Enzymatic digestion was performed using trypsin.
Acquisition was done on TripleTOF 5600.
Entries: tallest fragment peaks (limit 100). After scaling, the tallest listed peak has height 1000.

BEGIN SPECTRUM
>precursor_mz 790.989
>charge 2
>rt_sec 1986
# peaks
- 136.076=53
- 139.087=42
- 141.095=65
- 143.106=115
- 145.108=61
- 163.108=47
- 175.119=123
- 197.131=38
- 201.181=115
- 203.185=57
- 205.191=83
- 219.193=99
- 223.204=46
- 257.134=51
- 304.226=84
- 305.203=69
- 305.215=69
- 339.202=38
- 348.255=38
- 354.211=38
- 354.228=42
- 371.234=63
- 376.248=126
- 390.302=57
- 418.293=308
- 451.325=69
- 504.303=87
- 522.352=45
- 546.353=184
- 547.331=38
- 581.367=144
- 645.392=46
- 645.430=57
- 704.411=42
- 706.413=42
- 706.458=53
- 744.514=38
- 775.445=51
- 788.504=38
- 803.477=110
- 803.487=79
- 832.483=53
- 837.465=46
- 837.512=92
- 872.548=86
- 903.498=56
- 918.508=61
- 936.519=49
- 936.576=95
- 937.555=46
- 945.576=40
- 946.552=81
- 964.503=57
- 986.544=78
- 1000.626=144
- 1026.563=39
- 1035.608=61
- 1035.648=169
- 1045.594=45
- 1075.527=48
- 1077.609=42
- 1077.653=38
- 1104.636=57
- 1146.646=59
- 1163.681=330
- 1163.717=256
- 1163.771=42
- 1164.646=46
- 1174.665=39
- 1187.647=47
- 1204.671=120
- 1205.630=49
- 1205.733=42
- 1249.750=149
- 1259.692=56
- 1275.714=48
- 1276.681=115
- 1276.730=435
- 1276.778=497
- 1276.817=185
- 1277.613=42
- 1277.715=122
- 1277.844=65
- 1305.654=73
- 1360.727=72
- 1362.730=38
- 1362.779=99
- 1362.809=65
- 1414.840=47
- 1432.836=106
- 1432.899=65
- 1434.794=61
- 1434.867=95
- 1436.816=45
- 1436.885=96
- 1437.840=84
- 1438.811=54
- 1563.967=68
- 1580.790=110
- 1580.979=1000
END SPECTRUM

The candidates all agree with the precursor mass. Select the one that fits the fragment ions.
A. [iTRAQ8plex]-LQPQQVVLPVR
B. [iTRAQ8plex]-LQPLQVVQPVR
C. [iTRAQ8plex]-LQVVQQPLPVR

The answer is C. The b and y ions that match come to 6 for A, 6 for B and 11 for C.

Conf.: secure
Identified fragments: 175.119 y1; 354.211 y3-NH3; 371.234 y3; 390.302 a1; 418.293 b1; 546.353 b2; 581.367 y5; 645.430 b3; 872.548 b5; 936.576 y8; 1000.626 b6; 1035.648 y9; 1146.646 y10-NH3; 1163.681 y10; 1580.979 prec